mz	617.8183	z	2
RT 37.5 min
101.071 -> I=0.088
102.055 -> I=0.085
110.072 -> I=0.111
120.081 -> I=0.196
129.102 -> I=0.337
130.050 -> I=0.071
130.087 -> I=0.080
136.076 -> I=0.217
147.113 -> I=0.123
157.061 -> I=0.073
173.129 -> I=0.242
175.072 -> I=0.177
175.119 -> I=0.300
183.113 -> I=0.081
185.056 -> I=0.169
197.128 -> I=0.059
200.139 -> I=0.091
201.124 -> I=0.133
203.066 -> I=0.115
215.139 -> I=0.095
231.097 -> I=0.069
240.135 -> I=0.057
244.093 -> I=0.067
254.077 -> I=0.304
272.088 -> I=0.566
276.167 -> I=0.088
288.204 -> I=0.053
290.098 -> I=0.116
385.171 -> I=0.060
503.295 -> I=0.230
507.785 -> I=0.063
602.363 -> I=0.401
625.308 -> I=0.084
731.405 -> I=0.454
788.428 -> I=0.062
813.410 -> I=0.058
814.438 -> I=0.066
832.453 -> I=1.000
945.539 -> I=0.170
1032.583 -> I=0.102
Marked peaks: y(1) +R = 175.12 | y(2) +L = 288.20 | y(4) +NT = 503.30 | y(5) +V = 602.36 | y(6) +E = 731.41 | y(7) +T = 832.45 | y(8) +L = 945.54 | b(2) +DS = 203.07 | b(3) +S = 290.10 | y(7)-H2O = 814.44 | y(9)-H2O++ = 507.79 | b(2)-H2O = 185.06 | b(3)-H2O = 272.09 | b(4)-H2O = 385.17 | a(2) = 175.07 | int SL-CO = 173.13 | int SL-H2O = 183.11 | int LT-H2O = 197.13 | int SL = 201.12 | int LT = 215.14 | int TE = 231.10 | imm(E) = 102.06
Sequence: DSSLTEVNTLR (99%)
Modified residues: none | Formula: C50H87N15O21 | Calculated monoisotopic mass: 1233.6201 Da | Error: +1.6 ppm | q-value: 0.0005 | Source protein: Meiosis regulator and mRNA stability factor 1, isoform D (Marf1, Q7KWG9)

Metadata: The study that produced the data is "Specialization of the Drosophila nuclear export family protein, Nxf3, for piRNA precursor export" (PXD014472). The sample was prepared from Drosophila melanogaster. Experimental condition: strain: w1118; material: ovary; genotype: wild type (control); time: 3-5 days old; treatment: Nxf3 immunoprecipitation; extract: anti-Nxf3 immunoprecipitate, on-bead trypsin digest. Digestion protease: trypsin. MS/MS on Q Exactive HF, fragmentation by HCD.